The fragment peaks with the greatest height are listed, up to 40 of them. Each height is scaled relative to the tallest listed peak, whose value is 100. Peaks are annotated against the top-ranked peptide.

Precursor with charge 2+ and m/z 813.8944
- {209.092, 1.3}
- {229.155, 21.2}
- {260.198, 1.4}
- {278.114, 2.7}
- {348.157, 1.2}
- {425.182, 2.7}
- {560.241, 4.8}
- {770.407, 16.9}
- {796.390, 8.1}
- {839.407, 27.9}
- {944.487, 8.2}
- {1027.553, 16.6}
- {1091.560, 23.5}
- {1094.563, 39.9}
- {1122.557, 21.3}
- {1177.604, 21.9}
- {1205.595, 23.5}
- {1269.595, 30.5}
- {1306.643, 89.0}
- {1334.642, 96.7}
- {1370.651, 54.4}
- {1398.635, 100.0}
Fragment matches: 229.155 y2 +PI | 944.487 y8 | 1091.560 y9 +F | 839.407 b7 | 1122.557 b10 +PSV | 1269.595 b11 +M[+15.9949] | 1398.635 b12 +E | 1027.553 y9-CH4SO | 1205.595 b11-CH4SO | 1334.642 b12-CH4SO | 1094.563 a10 | 1370.651 a12 | 560.241 internal PSVM[+15.9949]E
Candidate sequences: {"VSDSFFRPSVM[+15.9949]EPI": 0.90}
Monoisotopic mass: 1625.7759 Da
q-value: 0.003
Protein match: Perilipin-1 (PLIN1, O60240)
Taxon: Homo sapiens
Observed mass: 1625.774 Da
Residues the ladder does not order: V1-F5, P8-V10, P13-I14

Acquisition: The sample originates from Homo sapiens. The sample: clinical group: ovarian cancer metastasis; extract: ECM enrichment, urea solubilization, trypsin digest. Proteolytic enzyme: trypsin. Instrument = Q Exactive.